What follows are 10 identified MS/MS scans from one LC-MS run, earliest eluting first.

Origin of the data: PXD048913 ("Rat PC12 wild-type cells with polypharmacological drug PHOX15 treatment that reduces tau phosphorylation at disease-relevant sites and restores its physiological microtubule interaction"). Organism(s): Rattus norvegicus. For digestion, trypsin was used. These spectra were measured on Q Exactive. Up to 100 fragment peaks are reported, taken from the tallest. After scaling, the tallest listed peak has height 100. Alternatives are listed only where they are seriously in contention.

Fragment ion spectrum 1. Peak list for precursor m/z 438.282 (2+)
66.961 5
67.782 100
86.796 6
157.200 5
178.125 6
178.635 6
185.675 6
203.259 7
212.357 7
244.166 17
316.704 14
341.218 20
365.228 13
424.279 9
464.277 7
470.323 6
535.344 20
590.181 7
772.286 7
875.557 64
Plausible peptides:
- RLHKPPK, probability 95%
Modifications: none
Chemical formula: C40H70N14O8
Explained intensity: 45%
Bond coverage: 3 of 6
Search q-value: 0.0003
Residues the ladder does not order: R1-K4
What each peak is: 244.166 y2; 341.218 y3; 535.344 b4; 316.704 b5^2; 365.228 b6^2; 875.557 prec

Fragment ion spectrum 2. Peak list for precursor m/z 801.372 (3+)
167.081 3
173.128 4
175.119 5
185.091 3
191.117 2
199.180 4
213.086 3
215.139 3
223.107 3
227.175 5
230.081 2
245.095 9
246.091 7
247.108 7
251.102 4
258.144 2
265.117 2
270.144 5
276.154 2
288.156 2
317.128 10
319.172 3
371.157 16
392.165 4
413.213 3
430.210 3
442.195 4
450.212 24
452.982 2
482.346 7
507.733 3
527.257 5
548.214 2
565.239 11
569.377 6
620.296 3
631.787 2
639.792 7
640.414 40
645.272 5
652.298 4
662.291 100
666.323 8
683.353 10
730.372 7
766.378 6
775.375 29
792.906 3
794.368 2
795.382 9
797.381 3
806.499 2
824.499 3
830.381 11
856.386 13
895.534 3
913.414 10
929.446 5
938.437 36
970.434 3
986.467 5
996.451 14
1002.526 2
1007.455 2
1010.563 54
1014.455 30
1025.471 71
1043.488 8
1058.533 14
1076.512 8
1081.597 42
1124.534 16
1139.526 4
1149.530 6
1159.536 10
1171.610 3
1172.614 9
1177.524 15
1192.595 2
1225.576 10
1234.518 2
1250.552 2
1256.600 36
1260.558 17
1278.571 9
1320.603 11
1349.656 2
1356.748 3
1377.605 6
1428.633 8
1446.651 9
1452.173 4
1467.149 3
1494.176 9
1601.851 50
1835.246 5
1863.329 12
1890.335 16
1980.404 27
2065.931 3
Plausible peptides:
- ANIRDNGDGTYTVSYLPDMSGR, probability 99%
Modifications: none
Chemical formula: C100H156N30O37S
Explained intensity: 46%
Bond coverage: 13 of 21
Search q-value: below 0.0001
Taxon: Rattus norvegicus
Residues the ladder does not order: A1-D8, S20-G21
What each peak is: 175.119 y1; 319.172 y3; 450.212 y4; 565.239 y5; 662.291 y6; 775.375 y7; 938.437 y8; 1025.471 y9; 1124.534 y10; 1225.576 y11; 856.386 b8; 913.414 b9; 1014.455 b10; 507.733 b10^2; 1177.524 b11; 1278.571 b12; 639.792 b12^2; 548.214 y5-NH3; 645.272 y6-NH3; 1007.455 y9-H2O; 666.323 b6-H2O; 996.451 b10-H2O; 1260.558 b12-H2O; 1446.651 b14-H2O; 2065.931 b19-H2O; 986.467 a10; 1149.530 a11; 185.091 int(PD-CO); 213.086 int(PD); 223.107 int(SY-CO); 247.108 int(TY-H2O); 251.102 int(SY); 265.117 int(TY); 270.144 int(TVS-H2O); 288.156 int(TVS)

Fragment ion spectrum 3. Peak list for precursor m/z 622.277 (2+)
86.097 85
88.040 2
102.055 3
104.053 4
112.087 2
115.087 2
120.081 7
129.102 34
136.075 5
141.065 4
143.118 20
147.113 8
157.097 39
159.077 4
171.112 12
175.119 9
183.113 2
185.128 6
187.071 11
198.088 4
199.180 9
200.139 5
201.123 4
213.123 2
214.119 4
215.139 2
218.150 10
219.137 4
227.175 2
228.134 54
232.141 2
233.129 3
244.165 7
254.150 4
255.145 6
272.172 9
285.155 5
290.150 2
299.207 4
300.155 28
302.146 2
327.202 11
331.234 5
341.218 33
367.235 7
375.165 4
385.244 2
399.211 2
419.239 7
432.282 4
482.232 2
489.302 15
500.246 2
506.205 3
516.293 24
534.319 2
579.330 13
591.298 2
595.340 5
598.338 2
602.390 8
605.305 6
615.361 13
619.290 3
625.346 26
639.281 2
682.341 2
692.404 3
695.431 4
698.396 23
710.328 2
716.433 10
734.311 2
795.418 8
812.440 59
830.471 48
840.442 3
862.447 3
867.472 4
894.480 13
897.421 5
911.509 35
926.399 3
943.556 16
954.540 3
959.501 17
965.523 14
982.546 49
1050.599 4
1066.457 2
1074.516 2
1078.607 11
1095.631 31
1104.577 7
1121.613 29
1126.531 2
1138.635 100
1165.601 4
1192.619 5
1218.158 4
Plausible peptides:
- LGM(ox)TDAFMEGR, probability 90%
Modifications: oxidation on M3
Chemical formula: C51H82N14O18S2
Explained intensity: 14%
Bond coverage: 6 of 10
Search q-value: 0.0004
Taxon: Rattus norvegicus
Residues the ladder does not order: L1-G2, T4-D5, F7-E9
What each peak is: 175.119 y1; 232.141 y2; 639.281 y5; 710.328 y6; 926.399 y8; 171.112 b2; 1066.457 y10-CH4SO; 254.150 b3-CH4SO; 734.311 b7-H2O; 143.118 a2; 290.150 a3; 86.097 Imm-L/I; 88.040 Imm-D; 102.055 Imm-E; 104.053 Imm-M; 112.087 Imm-R-NH3; 120.081 Imm-F
Likely also present: ADLINNLGTIAK, charge 2, m/z 621.86; its peaks: 147.113 y1; 187.071 b2; 218.150 y2; 300.155 b3; 331.234 y3; 432.282 y4; 489.302 y5; 716.433 y7; 830.471 y8; 943.556 y9

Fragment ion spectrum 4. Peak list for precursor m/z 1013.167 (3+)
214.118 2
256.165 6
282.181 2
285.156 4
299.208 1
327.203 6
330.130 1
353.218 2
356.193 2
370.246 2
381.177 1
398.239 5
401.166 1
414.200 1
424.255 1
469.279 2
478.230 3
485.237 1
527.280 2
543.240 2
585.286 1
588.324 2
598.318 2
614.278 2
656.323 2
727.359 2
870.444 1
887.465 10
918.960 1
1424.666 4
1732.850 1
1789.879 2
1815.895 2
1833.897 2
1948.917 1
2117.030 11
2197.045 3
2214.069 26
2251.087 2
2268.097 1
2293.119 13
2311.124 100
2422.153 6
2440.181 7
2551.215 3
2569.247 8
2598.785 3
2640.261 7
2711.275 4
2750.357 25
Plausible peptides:
- ALAAAAEEPPPADTPAASVSAFDLGEQRER, probability 90%
Modifications: none
Chemical formula: C130H205N37O47
Explained intensity: 81%
Bond coverage: 13 of 29
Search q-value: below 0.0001
Taxon: Rattus norvegicus
Residues the ladder does not order: A1-A3, P11-A12, P15-D23, L24-E26, Q27-R30
What each peak is: 588.324 y4; 887.465 y7; 1732.850 y16; 1833.897 y17; 1948.917 y18; 2117.030 y20; 2214.069 y21; 2311.124 y22; 2440.181 y23; 2569.247 y24; 2640.261 y25; 2711.275 y26; 256.165 b3; 327.203 b4; 398.239 b5; 469.279 b6; 598.318 b7; 727.359 b8; 870.444 y7-NH3; 1815.895 y17-H2O; 2197.045 y21-NH3; 2293.119 y22-H2O; 2422.153 y23-H2O; 2551.215 y24-H2O; 299.208 a4; 370.246 a5; 214.118 int(AAA); 285.156 int(AAAA); 330.130 int(AEE); 381.177 int(PPAD); 401.166 int(AAEE); 478.230 int(PPPAD)

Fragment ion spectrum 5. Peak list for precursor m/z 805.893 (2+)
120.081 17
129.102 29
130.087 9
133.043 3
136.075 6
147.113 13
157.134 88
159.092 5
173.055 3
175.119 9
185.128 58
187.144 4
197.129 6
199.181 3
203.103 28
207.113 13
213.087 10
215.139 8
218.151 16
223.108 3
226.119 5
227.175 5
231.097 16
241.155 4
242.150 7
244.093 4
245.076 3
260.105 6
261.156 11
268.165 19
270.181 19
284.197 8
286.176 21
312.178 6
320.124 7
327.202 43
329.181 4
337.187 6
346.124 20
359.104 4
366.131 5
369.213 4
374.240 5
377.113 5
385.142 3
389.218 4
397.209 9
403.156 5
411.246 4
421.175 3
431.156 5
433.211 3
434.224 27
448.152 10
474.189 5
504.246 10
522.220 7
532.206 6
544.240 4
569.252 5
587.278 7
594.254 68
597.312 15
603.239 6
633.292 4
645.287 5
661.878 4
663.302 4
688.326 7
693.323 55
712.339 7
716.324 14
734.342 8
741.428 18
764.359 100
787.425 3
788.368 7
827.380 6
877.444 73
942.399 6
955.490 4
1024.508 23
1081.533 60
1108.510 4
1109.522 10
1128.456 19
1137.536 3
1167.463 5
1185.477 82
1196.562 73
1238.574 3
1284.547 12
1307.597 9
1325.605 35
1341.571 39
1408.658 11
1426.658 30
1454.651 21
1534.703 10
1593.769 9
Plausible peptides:
- ALTEDGFLAVC(cam)SEAK, probability 99%
Modifications: carbamidomethylation on C11
Chemical formula: C69H111N17O25S
Explained intensity: 66%
Bond coverage: 12 of 14
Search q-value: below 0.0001
Taxon: Rattus norvegicus
Residues the ladder does not order: A1-L2, S12-E13
What each peak is: 147.113 y1; 218.151 y2; 434.224 y4; 594.254 y5; 693.323 y6; 764.359 y7; 877.444 y8; 1024.508 y9; 1081.533 y10; 1196.562 y11; 1325.605 y12; 663.302 y12^2; 1426.658 y13; 185.128 b2; 286.176 b3; 734.342 b7; 129.102 y1-H2O; 130.087 y1-NH3; 329.181 y3-H2O; 504.246 y9-NH3^2; 1307.597 y12-H2O; 268.165 b3-H2O; 397.209 b4-H2O; 569.252 b6-H2O; 716.324 b7-H2O; 157.134 a2; 173.055 int(DG); 187.144 int(LT-CO); 197.129 int(LT-H2O); 203.103 int(TE-CO); 213.087 int(TE-H2O); 215.139 int(LT); 231.097 int(TE); 245.076 int(ED); 260.105 int(VC(cam)); 284.197 int(LAV); 320.124 int(DGF); 346.124 int(TED); 359.104 int(C(cam)SE-H2O); 377.113 int(C(cam)SE); 389.218 int(GFLA); 433.211 int(DGFL); 448.152 int(C(cam)SEA); 120.081 Imm-F; 133.043 Imm-C(cam)

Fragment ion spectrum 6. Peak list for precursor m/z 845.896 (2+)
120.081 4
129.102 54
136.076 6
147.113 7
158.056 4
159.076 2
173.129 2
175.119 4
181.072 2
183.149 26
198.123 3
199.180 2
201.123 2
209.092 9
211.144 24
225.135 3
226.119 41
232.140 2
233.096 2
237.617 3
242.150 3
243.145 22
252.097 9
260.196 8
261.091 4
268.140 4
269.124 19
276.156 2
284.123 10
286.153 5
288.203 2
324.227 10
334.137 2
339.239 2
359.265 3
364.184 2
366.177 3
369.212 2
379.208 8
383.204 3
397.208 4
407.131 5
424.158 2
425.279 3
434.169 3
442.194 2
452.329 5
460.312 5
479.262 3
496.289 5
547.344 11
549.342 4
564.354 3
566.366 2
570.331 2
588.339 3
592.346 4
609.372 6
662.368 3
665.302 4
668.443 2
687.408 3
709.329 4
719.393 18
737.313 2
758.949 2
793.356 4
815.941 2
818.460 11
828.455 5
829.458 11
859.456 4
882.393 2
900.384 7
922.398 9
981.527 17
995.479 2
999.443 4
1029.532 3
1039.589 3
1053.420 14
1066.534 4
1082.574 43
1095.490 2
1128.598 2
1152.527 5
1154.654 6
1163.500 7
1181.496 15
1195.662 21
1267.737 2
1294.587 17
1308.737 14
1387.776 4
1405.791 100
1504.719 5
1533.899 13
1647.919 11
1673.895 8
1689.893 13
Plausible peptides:
- DAPILQMEQNGDFGR, probability 90%
Modifications: none
Chemical formula: C71H111N21O25S
Explained intensity: 12%
Bond coverage: 10 of 14
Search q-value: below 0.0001
Taxon: Rattus norvegicus
Residues the ladder does not order: D1-A2, Q6-M7, N10-D12
What each peak is: 175.119 y1; 232.140 y2; 379.208 y3; 665.302 y6; 793.356 y7; 922.398 y8; 1181.496 y10; 1294.587 y11; 1504.719 y13; 284.123 b3; 397.208 b4; 1163.500 y10-H2O; 159.076 a2; 369.212 a4; 120.081 Imm-F

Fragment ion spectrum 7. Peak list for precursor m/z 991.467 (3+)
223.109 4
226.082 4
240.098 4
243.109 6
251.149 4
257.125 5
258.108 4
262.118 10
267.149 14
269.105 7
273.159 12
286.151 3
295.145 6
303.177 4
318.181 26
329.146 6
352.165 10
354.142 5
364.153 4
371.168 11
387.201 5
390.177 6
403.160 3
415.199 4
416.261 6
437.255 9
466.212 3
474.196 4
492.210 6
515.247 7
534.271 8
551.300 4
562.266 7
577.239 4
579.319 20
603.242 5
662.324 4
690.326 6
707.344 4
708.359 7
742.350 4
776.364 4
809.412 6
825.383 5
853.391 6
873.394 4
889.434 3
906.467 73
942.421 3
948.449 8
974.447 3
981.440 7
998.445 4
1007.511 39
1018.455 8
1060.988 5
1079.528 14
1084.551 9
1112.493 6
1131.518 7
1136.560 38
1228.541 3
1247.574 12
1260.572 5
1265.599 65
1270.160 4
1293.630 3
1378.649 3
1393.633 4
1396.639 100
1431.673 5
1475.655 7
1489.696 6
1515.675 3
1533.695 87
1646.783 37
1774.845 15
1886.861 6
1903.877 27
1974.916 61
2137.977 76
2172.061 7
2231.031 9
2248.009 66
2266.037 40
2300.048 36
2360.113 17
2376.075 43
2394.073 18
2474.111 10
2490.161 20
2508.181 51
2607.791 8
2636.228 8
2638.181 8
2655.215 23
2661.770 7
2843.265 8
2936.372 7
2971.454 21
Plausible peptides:
- IGFFNQQYAEQLHMEETPTEYLQR, probability 99%
Modifications: none
Chemical formula: C133H194N34O42S
Explained intensity: 73%
Bond coverage: 18 of 23
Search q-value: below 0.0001
Residues the ladder does not order: I1-F3, F4-Q6, Q23-R24
What each peak is: 303.177 y2; 416.261 y3; 579.319 y4; 708.359 y5; 809.412 y6; 906.467 y7; 1007.511 y8; 1136.560 y9; 1265.599 y10; 1396.639 y11; 1533.695 y12; 1646.783 y13; 1774.845 y14; 1903.877 y15; 1974.916 y16; 2137.977 y17; 2266.037 y18; 2655.215 y21; 318.181 b3; 707.344 b6; 2394.073 b20; 286.151 y2-NH3; 889.434 y7-NH3; 1247.574 y10-H2O; 1515.675 y12-H2O; 1886.861 y15-NH3; 1060.988 y17-NH3^2; 2490.161 y20-H2O; 2638.181 y21-NH3; 562.266 b5-NH3; 690.326 b6-NH3; 981.440 b8-NH3; 974.447 b16-H2O^2; 2248.009 b19-NH3; 2376.075 b20-H2O; 240.098 int(EQ-H2O); 243.109 int(NQ); 251.149 int(LH); 257.125 int(QQ); 258.108 int(EQ); 262.118 int(FN); 267.149 int(FF-CO); 269.105 int(HM); 295.145 int(FF); 329.146 int(AEQ); 352.165 int(GFF); 371.168 int(NQQ); 390.177 int(FNQ); 492.210 int(QYAE)

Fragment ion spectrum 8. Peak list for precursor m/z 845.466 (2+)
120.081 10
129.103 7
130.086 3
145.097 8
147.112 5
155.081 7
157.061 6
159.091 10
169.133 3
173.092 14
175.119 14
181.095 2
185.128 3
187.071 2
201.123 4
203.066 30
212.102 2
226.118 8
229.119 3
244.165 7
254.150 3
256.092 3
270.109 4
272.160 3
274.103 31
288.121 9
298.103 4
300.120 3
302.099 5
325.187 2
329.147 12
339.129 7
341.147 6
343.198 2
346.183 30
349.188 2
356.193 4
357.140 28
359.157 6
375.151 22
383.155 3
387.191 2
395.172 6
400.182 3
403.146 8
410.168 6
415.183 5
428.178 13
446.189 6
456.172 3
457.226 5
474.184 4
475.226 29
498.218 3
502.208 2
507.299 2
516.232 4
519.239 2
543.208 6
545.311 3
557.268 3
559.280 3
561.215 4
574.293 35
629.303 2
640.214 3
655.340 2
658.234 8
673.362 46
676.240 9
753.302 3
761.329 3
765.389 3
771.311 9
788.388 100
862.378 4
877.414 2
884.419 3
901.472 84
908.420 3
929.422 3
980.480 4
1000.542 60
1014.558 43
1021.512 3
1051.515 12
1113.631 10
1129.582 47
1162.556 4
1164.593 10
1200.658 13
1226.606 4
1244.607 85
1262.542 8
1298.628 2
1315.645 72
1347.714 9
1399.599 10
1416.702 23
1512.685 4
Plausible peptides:
- LASAFSLPISESLAQR, probability 90%
Modifications: none
Chemical formula: C75H124N20O24
Explained intensity: 11%
Bond coverage: 7 of 15
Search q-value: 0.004
Residues the ladder does not order: L1-A2, P8-Q15
What each peak is: 175.119 y1; 1000.542 y9; 1113.631 y10; 1200.658 y11; 1347.714 y12; 185.128 b2; 272.160 b3; 343.198 b4; 254.150 b3-H2O; 325.187 b4-H2O; 244.165 a3; 120.081 Imm-F
Likely also present: SDATADDLIDVVEGNR, charge 2, m/z 845.40; its peaks: 203.066 b2; 274.103 b3; 346.183 y3; 375.151 b4; 446.189 b5; 475.226 y4; 561.215 b6; 574.293 y5; 673.362 y6; 676.240 b7; 788.388 y7; 901.472 y8; 1014.558 y9; 1129.582 y10; 1244.607 y11; 1315.645 y12; 1416.702 y13

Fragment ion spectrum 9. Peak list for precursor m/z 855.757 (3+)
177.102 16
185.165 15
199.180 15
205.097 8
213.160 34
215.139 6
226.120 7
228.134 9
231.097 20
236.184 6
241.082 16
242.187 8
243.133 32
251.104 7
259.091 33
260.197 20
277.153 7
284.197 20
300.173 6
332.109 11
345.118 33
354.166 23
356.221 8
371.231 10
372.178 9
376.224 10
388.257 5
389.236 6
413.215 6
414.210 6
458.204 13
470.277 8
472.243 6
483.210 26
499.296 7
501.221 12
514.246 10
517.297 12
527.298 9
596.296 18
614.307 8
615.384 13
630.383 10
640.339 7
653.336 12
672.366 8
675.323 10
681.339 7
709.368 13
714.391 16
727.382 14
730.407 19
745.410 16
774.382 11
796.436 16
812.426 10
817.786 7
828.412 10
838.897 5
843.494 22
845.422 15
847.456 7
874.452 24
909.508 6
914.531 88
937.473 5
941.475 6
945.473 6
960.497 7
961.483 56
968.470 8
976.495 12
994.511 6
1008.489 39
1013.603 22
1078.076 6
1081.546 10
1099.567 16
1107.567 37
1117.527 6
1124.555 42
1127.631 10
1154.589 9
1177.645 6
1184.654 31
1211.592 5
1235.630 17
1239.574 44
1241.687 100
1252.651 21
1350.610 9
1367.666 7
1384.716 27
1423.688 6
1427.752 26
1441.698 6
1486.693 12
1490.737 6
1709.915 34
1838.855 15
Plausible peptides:
- EELELLKEDVQDYSEDLQEIK, probability 99%
Modifications: none
Chemical formula: C111H177N25O44
Explained intensity: 35%
Bond coverage: 15 of 20
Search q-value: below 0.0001
Taxon: Rattus norvegicus
Residues the ladder does not order: K7-D9, V10-Q11, I20-K21
What each peak is: 260.197 y2; 389.236 y3; 517.297 y4; 630.383 y5; 745.410 y6; 874.452 y7; 961.483 y8; 1124.555 y9; 1239.574 y10; 1838.855 y15; 976.495 y16^2; 259.091 b2; 372.178 b3; 501.221 b4; 614.307 b5; 727.382 b6; 1099.567 b9; 1441.698 b12; 242.187 y2-H2O; 371.231 y3-H2O; 499.296 y4-H2O; 472.243 y8-H2O^2; 1350.610 y11-NH3; 675.323 y11-H2O^2; 241.082 b2-H2O; 354.166 b3-H2O; 483.210 b4-H2O; 596.296 b5-H2O; 709.368 b6-H2O; 1081.546 b9-H2O; 1423.688 b12-H2O; 231.097 a2; 332.109 int(SED); 356.221 int(LEL)
Likely also present: LGIWGGNVALDNLQIK, charge 2, m/z 855.98; its peaks: 284.197 b3; 388.257 y3; 470.277 b4; 527.298 b5; 615.384 y5; 730.407 y6; 843.494 y7; 914.531 y8; 1013.603 y9; 1241.687 y12

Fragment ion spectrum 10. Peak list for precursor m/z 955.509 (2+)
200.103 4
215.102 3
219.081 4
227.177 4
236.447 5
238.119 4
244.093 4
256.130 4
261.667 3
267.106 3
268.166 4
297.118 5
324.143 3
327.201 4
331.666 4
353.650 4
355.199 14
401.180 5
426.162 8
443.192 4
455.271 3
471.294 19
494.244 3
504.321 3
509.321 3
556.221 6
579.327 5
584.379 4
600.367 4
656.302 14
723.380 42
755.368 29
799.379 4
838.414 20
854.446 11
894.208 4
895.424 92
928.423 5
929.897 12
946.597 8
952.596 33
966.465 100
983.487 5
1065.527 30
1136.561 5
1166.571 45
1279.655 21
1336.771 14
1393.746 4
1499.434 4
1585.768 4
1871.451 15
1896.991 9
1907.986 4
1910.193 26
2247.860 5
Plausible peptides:
- QANEMPAVLWWLPVQK, probability 90%
Modifications: none
Chemical formula: C90H136N22O22S
Explained intensity: 9%
Bond coverage: 5 of 15
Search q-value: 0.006
Taxon: Rattus norvegicus
Residues the ladder does not order: Q1-A2, N3-E4, P6-W11, P13-K16
What each peak is: 471.294 y4; 584.379 y5; 1336.771 y11; 200.103 b2; 443.192 b4; 297.118 b3-NH3; 426.162 b4-NH3; 556.221 b5-H2O